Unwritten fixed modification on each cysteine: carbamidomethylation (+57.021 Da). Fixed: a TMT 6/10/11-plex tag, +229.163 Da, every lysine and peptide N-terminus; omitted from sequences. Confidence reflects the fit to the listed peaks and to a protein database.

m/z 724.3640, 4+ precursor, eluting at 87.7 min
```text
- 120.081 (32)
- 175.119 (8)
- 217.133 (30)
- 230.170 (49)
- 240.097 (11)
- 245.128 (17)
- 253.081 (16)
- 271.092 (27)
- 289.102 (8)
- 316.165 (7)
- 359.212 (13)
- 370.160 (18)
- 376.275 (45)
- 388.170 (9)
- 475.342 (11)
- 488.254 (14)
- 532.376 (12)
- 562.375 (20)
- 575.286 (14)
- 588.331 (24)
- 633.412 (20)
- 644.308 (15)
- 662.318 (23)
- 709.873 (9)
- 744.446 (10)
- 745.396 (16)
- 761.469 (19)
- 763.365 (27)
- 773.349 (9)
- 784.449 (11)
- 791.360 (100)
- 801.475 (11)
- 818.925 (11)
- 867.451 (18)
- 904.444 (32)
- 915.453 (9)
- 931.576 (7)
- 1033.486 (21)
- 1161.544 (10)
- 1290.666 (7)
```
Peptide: EESSELEQPFAQDTSSVGPDRK
Assignment confidence: very strong
Monoisotopic mass: 2893.4347 Da; Precursor mass error: -2.7 ppm; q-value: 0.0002; Precursor neutral mass: 2893.427 Da
Peak assignments:
```text
- 120.081 (32) imm(F)
- 175.119 (8) unknown
- 217.133 (30) int. PF-CO
- 230.170 (49) tag ion
- 240.097 (11) unknown
- 245.128 (17) int. PF
- 253.081 (16) unknown
- 271.092 (27) unknown
- 289.102 (8) unknown
- 316.165 (7) int. PFA
- 359.212 (13) b1
- 370.160 (18) unknown
- 376.275 (45) y1
- 388.170 (9) unknown
- 475.342 (11) unknown
- 488.254 (14) b2
- 532.376 (12) y2
- 562.375 (20) unknown
- 575.286 (14) b3
- 588.331 (24) y9++
- 633.412 (20) unknown
- 644.308 (15) b4-H2O
- 662.318 (23) b4
- 709.873 (9) y11++
- 744.446 (10) unknown
- 745.396 (16) y12++
- 761.469 (19) unknown
- 763.365 (27) a5
- 773.349 (9) b5-H2O
- 784.449 (11) y5-NH3
- 791.360 (100) b5
- 801.475 (11) y5
- 818.925 (11) y13++
- 867.451 (18) y14++
- 904.444 (32) b6
- 915.453 (9) unknown
- 931.576 (7) unknown
- 1033.486 (21) b7
- 1161.544 (10) b8
- 1290.666 (7) unknown
```

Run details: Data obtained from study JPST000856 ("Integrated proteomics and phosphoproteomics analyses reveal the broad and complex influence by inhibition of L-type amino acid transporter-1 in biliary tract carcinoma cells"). Sample from Homo sapiens. Recorded for this sample: strain: KKU-213; material: biliary tract cancer cells; extract: whole proteome. For digestion, trypsin was used. Instrument: Q Exactive.